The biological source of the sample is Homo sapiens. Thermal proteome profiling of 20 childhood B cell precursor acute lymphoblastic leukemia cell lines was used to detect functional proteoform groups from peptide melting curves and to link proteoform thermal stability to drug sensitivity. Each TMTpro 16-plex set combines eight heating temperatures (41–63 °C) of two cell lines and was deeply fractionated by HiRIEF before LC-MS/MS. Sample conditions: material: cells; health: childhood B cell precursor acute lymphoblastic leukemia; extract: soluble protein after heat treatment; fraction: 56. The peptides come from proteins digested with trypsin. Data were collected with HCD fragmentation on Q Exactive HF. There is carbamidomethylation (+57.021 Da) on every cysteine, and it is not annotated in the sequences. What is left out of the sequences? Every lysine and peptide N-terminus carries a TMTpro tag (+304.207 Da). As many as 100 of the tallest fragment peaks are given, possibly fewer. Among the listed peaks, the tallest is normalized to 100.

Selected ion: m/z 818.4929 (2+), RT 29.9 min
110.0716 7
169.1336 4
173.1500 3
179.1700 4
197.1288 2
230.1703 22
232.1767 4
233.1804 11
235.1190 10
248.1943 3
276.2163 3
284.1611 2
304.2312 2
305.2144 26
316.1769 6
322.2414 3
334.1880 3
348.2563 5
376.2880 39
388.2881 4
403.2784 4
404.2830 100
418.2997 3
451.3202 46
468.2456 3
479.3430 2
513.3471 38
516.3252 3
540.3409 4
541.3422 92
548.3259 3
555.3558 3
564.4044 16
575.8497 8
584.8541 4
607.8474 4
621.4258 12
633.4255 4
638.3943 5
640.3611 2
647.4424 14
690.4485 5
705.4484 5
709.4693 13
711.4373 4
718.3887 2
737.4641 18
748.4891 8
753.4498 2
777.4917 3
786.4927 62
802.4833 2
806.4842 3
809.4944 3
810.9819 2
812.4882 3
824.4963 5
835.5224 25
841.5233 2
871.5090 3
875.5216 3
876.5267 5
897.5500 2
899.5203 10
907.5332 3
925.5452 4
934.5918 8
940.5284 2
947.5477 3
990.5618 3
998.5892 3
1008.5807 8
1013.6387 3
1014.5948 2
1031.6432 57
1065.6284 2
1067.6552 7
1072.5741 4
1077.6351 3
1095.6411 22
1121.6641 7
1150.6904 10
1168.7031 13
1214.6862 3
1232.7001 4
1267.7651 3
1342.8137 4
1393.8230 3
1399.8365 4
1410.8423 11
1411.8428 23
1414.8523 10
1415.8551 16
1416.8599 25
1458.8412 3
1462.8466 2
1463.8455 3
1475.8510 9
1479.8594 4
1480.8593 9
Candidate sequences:
#1 VHPVSTM[Oxidation]IK	very high, 99%
Chemical formula: C61[13C]14H128N14[15N]4O19S
Precursor error: +2.3 ppm
Intensity explained: 69%
Source protein: L-lactate dehydrogenase A chain (LDHA, P00338)
Protein's organism: Homo sapiens
Precursor neutral mass: 1634.971 Da
Order not shown by the fragments: none
Marked peaks: 110.0716 (immonium H), 169.1336 (internal PV-28), 197.1288 (internal PV), 235.1190 (internal HP), 284.1611 (internal PVS), 305.2144 (cleaved tag), 334.1880 (internal HPV), 376.2880 (a1), 404.2830 (b1), 451.3202 (y1), 513.3471 (a2), 516.3252 (y7-64^2), 541.3422 (b2), 548.3259 (y7^2), 564.4044 (y2), 607.8474 (y8-18^2), 638.3943 (b3), 647.4424 (y3-64), 709.4693 (a4), 711.4373 (y3), 737.4641 (b4), 748.4891 (y4-64), 786.4927 (precursor-64^2), 806.4842 (b5-18), 812.4882 (y4), 824.4963 (b5), 835.5224 (y5-64), 897.5500 (a6), 899.5203 (y5), 907.5332 (b6-18), 925.5452 (b6), 934.5918 (y6-64), 998.5892 (y6), 1008.5807 (b7-64), 1031.6432 (y7-64), 1072.5741 (b7), 1077.6351 (y7-18), 1095.6411 (y7), 1121.6641 (b8-64), 1168.7031 (y8-64), 1214.6862 (y8-18), 1232.7001 (y8)